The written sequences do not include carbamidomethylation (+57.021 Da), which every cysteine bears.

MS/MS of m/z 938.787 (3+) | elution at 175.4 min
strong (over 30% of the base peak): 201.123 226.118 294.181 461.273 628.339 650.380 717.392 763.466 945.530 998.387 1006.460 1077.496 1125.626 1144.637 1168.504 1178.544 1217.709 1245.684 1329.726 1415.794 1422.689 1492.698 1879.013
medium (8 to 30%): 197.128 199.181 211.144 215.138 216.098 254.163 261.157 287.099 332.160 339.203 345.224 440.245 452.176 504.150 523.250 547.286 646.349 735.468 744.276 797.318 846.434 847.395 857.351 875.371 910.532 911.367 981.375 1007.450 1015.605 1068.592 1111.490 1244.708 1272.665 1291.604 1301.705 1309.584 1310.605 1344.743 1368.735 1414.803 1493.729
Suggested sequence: RPWPLIFGTGFGLGM[+15.9949]GISNCNNDFK
Est. probability: 0.99
Elemental formula: C127H188N34O35S2 | Calculated monoisotopic mass: 2813.3418 Da | Cleavages seen: 16 of 24 | Order taken from the database: R1-P2, P4-L5, G8-T9, L13-M15, C20-N21, N22-D23, F24-K25
Peak identities: 216.098 [int. GTG]; 254.163 [b2]; 294.181 [y2]; 440.245 [b3]; 504.150 [int. CNND]; 523.250 [y4]; 628.339 [b11-NH3^2+]; 650.380 [b5]; 735.468 [a6]; 763.466 [b6]; 797.318 [y6]; 910.532 [b7]; 911.367 [y7]; 981.375 [y8-NH3]; 998.387 [y8]; 1068.592 [b9]; 1111.490 [y9]; 1125.626 [b10]; 1168.504 [y10]; 1272.665 [b11]; 1329.726 [b12]

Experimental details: The sample was obtained from Schistosoma mansoni. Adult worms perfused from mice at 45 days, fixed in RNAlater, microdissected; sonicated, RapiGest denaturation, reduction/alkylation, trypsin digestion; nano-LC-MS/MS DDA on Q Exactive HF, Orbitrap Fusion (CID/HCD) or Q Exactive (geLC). The sample was digested using trypsin.